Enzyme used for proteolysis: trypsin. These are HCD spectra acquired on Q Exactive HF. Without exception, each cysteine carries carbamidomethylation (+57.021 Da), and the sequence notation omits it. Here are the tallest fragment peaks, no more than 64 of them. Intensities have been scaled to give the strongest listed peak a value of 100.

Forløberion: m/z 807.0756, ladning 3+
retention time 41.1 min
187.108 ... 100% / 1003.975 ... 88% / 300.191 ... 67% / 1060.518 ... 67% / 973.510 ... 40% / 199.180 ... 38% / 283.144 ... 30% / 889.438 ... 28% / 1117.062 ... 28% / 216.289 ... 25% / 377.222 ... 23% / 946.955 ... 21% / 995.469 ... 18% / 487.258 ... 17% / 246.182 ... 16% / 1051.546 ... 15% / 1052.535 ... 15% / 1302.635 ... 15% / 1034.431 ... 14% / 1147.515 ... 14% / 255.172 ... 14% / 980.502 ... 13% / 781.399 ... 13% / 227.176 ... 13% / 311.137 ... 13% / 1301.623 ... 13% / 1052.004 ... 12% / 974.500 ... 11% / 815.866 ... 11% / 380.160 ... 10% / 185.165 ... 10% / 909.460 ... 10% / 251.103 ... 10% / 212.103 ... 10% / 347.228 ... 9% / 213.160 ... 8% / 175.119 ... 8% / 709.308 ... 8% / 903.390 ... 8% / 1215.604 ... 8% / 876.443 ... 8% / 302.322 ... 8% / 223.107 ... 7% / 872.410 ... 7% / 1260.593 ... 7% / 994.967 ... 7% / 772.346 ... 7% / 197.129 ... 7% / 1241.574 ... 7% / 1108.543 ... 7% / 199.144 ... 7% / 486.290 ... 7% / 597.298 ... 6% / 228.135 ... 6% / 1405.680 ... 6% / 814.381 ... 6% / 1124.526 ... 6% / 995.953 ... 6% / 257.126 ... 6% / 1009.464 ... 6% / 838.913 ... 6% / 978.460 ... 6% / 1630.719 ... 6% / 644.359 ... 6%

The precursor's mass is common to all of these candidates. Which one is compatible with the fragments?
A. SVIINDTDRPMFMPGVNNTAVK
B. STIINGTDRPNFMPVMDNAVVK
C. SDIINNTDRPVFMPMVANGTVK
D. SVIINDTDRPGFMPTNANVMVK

SVIINDTDRPGFMPTNANVMVK, option D. For the b and y ions, the match counts are 12 for A, 1 for B, 3 for C and 14 for D.

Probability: 0.99
Fragment annotation: 185.17 (int. VI-CO), 187.11 (b2), 199.18 (int. II-CO), 213.16 (int. VI), 227.18 (int. II), 228.14 (int. IN), 246.18 (y2), 300.19 (b3), 377.22 (y3), 487.26 (y9^2+), 597.30 (int. PTNANV), 781.40 (y14^2+), 814.38 (b15-NH3^2+), 838.91 (y15^2+), 889.44 (y16^2+), 946.96 (y17^2+), 973.51 (y9), 994.97 (y18-H2O^2+), 995.47 (y18-NH3^2+), 1003.98 (y18^2+), 1052.00 (y19-NH3^2+), 1060.52 (y19^2+), 1108.54 (y20-NH3^2+), 1117.06 (y20^2+), 1405.68 (y13)